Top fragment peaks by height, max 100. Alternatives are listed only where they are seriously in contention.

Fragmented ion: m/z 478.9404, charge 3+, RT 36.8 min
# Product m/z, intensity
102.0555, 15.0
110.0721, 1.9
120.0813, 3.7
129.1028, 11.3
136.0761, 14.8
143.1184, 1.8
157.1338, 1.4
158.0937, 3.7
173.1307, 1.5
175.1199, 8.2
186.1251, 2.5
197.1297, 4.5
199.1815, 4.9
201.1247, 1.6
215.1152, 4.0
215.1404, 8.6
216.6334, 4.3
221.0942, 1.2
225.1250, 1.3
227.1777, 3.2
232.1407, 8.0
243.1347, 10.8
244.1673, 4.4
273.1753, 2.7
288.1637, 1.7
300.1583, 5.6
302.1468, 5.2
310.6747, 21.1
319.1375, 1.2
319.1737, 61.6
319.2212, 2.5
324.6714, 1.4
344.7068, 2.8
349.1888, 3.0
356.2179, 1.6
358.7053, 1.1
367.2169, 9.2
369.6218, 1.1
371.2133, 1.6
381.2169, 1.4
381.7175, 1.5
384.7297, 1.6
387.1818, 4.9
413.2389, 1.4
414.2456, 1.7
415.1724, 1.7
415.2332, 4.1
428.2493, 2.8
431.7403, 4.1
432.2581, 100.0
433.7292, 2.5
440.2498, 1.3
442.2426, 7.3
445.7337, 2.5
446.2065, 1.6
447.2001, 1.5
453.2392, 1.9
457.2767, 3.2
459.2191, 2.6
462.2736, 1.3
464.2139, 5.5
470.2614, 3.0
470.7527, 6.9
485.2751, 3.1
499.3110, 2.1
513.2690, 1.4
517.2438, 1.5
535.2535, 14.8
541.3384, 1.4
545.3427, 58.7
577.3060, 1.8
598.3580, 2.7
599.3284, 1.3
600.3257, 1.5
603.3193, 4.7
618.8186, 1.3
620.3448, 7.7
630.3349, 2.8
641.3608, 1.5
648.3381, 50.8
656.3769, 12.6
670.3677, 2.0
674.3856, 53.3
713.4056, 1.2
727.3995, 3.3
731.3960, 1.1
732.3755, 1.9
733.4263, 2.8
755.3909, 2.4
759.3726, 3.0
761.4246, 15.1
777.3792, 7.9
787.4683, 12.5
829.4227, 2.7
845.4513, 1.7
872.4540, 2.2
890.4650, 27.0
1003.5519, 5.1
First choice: YGKDAILEILSGR
Assignment confidence: 99%
PTMs: none
Chemical formula: C64H107N17O20
Monoisotopic mass: 1433.7878 Da
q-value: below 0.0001
Organism: Methanococcus maripaludis
Observed mass: 1433.799 Da
Order not fixed by the main ion series: Y1-G2
Assigned peaks:
imm(E): 102.0555
imm(Y): 136.0761
y(1)-NH3: 158.0937
internal-LS-CO: 173.1307
y(1): 175.1199
internal-GK: 186.1251
internal-IL-CO: 199.1815
internal-LS: 201.1247
y(2)-NH3: 215.1152
internal-LE-CO: 215.1404
y(4) 2+: 216.6334
b(2): 221.0942
internal-LE-H2O: 225.1250
internal-IL: 227.1777
y(2): 232.1407
internal-LE: 243.1347
y(5) 2+: 273.1753
internal-DAI: 300.1583
y(3)-NH3: 302.1468
y(3): 319.1737
b(6) 2+: 324.6714
b(3): 349.1888
internal-ILE: 356.2179
b(7) 2+: 381.2169
internal-DAIL: 413.2389
y(4)-H2O: 414.2456
y(4)-NH3: 415.2332
internal-KDAI: 428.2493
y(4): 432.2581
b(8) 2+: 445.7337
b(4)-H2O: 446.2065
b(4): 464.2139
b(5)-H2O: 517.2438
b(5): 535.2535
y(5): 545.3427
a(6): 620.3448
b(6): 648.3381
y(6)-H2O: 656.3769
y(6): 674.3856
a(7): 733.4263
b(7): 761.4246
y(7): 787.4683
b(8)-H2O: 872.4540
b(8): 890.4650
b(9): 1003.5519

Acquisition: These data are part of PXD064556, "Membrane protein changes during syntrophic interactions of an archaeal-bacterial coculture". Organisms in this study: Nitratidesulfovibrio vulgaris str. Hildenborough and Methanococcus maripaludis S2. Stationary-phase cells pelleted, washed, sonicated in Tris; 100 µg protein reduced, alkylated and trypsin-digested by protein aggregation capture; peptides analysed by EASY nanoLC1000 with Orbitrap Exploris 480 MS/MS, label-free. Sample conditions: material: whole cells; medium: CCMA medium, anaerobic, 37 °C; time: stationary phase. For digestion, trypsin was used. Acquisition details: instrument Orbitrap Exploris 480, fragmentation HCD.